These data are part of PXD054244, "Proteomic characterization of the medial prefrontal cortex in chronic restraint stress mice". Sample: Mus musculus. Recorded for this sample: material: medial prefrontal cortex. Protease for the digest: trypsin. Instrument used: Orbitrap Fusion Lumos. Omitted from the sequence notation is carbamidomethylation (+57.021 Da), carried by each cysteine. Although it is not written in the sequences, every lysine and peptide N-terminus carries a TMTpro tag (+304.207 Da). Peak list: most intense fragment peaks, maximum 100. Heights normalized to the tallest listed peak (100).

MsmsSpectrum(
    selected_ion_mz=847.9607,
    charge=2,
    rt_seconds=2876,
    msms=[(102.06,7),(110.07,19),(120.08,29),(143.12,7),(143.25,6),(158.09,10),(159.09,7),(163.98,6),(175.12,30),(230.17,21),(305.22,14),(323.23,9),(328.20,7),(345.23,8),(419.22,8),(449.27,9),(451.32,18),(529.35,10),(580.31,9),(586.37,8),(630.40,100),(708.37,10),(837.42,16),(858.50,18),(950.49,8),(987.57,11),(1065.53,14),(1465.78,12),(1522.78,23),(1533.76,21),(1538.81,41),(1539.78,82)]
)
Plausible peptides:
  GSMQELDTLAGLR 0.99
Modifications: only the fixed ones
Chemical formula: C65[13C]7H124N18[15N]2O24S
Calculated mass: 1693.8994 Da
Intensity explained: 45%
Backbone bonds with an ion: 9 of 12
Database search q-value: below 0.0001
Protein match: A-type voltage-gated potassium channel KCND1 (Kcnd1, Q03719)
Taxon: Mus musculus
Assigned peaks:
175.12  y1
345.23  y3
529.35  y5
630.40  y6
858.50  y8
449.27  b2
580.31  b3
708.37  b4
837.42  b5
950.49  b6
1065.53  b7
158.09  y1-NH3
328.20  y3-NH3
102.06  immonium E
305.22  intact tag